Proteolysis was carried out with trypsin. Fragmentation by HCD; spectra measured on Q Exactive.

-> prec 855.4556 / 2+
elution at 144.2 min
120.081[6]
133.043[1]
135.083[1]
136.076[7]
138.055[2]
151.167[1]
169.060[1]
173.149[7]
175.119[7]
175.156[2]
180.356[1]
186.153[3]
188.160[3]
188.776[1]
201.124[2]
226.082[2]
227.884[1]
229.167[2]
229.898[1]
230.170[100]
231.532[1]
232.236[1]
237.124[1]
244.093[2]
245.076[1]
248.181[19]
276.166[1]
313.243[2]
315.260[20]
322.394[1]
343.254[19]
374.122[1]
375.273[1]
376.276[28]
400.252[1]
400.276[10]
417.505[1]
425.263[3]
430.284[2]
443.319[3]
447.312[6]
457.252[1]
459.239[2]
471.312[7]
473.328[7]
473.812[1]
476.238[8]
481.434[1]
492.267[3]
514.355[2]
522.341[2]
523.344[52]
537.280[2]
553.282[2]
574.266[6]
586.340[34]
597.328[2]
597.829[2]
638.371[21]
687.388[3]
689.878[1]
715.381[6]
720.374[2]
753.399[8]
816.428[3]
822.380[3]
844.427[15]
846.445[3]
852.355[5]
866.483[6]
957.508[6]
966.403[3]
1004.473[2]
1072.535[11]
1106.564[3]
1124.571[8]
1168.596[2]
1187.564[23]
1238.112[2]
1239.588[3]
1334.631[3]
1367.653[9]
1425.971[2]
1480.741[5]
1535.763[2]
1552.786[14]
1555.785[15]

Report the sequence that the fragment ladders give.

Precursor: m/z 855.4556; charge: 2+; neutral mass: 1708.897 Da.

From a start of water plus a proton (19.018), the y ions read from the C-terminal end:
y1 376.276: +357.258 = K(+229.16)
y2 523.344: +147.068 = F
y3 638.371: +115.027 = D
y4 753.399: +115.028 = D
y5 866.483: +113.084 = L/I
y7 1124.571: +258.088 = a gap consistent with E + E
y8 1239.588: +115.017 = D
y 1367.653: +128.065 = a gap (could be Q, or A + G, in either order)
Whole peptide (MH+) minus the last y ion: 342.25 = L/I with the terminal +229.16

b series, read from the N-terminus, starting from a proton (1.007):
b1 343.254: +342.247 = L/I with the terminal +229.16
b2 400.276: +57.022 = G
b3 471.312: +71.036 = A
b4 586.340: +115.028 = D
b5 715.381: +129.041 = E
b6 844.427: +129.046 = E
b7 957.508: +113.081 = L/I
b8 1072.535: +115.027 = D
b9 1187.564: +115.029 = D
b10 1334.631: +147.067 = F
MH+ - H2O - last b ion: 357.26 = K(+229.16)

The spectrum is assigned to [TMT6plex]-IGADEEIDDFK[TMT6plex], calculated mass 1708.893 Da. The mass differences alone cannot distinguish L from I.

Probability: 99%
Explained peaks: 120.081 [imm(F)], 230.170 [cleaved tag], 244.093 [int GAD], 245.076 [int DE], 315.260 [a1], 343.254 [b1], 374.122 [int DEE], 376.276 [y1], 400.276 [b2], 443.319 [a3], 471.312 [b3], 523.344 [y2], 586.340 [b4], 638.371 [y3], 687.388 [a5], 715.381 [b5], 753.399 [y4], 816.428 [a6], 844.427 [b6], 846.445 [prec-H2O^2], 866.483 [y5], 957.508 [b7], 1072.535 [b8], 1106.564 [y7-H2O], 1124.571 [y7], 1187.564 [b9], 1239.588 [y8], 1334.631 [b10], 1367.653 [y10]